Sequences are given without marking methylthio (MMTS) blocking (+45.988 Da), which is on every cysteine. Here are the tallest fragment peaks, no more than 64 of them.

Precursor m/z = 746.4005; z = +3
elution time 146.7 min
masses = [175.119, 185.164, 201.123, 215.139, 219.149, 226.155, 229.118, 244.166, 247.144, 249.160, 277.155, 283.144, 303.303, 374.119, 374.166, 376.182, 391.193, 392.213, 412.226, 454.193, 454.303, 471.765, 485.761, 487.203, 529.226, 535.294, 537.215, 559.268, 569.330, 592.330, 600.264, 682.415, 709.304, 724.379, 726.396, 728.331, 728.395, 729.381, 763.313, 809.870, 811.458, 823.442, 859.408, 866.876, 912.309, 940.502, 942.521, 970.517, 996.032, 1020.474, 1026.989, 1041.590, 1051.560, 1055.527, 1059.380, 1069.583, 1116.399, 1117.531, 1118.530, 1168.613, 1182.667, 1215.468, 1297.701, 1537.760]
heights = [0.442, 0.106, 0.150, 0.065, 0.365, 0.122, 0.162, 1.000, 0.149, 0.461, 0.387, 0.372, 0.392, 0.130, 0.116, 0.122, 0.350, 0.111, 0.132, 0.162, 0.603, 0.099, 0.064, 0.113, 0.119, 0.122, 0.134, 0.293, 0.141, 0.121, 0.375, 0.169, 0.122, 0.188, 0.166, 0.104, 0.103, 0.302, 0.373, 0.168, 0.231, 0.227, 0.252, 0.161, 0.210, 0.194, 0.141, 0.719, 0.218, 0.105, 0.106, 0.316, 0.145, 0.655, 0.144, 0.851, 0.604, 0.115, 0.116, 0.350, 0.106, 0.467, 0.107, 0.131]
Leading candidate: VFPRPEPFVIDEEIDPIPK - very high
Mods: none | Molecular formula: C106H161N23O30 | Calculated monoisotopic mass: 2236.1780 Da | Precursor error: +0.8 ppm | Matched intensity: 51% | Backbone bonds with an ion: 12 of 18 | Measured neutral mass: 2236.180 Da | Peptide ends: one end was not made by the enzyme | Stretches of unproven order: V1-F2, P3-E6, P16-I17, P18-K19
Peak annotations:
- 201.123: int. ID-28
- 219.149: a_2
- 226.155: y_2-18
- 229.118: int. ID
- 244.166: y_2
- 247.144: b_2
- 374.119: int. DEE
- 412.226: b_7(2+)
- 454.303: y_4
- 485.761: b_8(2+)
- 487.203: int. IDEE
- 535.294: b_9(2+)
- 569.330: y_5
- 682.415: y_6
- 724.379: int. PRPEPF
- 726.396: b_6
- 811.458: y_7
- 823.442: b_7
- 940.502: y_8
- 942.521: a_8
- 970.517: b_8
- 996.032: y_17(2+)
- 1041.590: a_9
- 1055.527: y_9
- 1069.583: b_9
- 1168.613: y_10
- 1182.667: b_10
- 1297.701: b_11
- 1537.760: b_13-18

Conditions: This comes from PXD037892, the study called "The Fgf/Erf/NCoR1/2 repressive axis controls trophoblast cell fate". The sample analysed here came from Mus musculus. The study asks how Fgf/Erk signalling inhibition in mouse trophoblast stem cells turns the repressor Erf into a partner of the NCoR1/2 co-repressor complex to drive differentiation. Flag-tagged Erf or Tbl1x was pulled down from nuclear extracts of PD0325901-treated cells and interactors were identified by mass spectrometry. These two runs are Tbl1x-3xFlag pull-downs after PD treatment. Recorded for this sample: strain: TSGFP trophoblast stem cell line; material: trophoblast stem cells; genotype: Tbl1x-3xFlag overexpression; treatment: PD0325901; dose: 3 µM; extract: anti-FLAG co-immunoprecipitation of nuclear extract, on-bead digest; method: Q Exactive HF. Protease used: trypsin. Fragmentation mode: HCD.